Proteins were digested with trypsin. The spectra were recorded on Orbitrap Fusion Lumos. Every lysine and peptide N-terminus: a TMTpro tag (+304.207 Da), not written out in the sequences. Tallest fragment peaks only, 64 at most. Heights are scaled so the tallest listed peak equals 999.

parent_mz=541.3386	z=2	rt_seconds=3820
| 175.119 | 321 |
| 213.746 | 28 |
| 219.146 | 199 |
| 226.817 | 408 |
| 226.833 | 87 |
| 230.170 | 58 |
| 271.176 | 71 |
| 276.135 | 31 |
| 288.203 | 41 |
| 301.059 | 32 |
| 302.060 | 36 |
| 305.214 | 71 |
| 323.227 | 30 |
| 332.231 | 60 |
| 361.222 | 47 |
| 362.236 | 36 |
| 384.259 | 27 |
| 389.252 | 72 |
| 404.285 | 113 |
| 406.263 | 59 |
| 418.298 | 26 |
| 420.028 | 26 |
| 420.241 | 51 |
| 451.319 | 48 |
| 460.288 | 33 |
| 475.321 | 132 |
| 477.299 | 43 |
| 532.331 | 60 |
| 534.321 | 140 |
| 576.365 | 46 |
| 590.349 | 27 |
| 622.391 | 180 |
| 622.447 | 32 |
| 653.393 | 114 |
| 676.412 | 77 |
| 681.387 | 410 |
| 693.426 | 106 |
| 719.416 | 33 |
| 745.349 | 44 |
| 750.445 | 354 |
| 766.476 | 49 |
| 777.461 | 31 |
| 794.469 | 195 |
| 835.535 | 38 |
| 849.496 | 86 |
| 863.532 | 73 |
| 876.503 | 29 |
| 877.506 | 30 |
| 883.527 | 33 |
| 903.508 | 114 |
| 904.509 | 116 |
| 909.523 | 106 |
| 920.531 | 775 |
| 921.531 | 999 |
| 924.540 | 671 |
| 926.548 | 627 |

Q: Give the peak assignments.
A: 175.119 y1, 288.203 y2, 676.412 y6, 406.263 b1, 477.299 b2, 534.321 b3, 681.387 b4, 794.469 b5, 271.176 y2-NH3, 384.259 y3-NH3, 653.393 a4, 766.476 a5, 532.331 parent-H2O++, 305.214 whole tag

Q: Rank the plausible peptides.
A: TAGFILR [confident]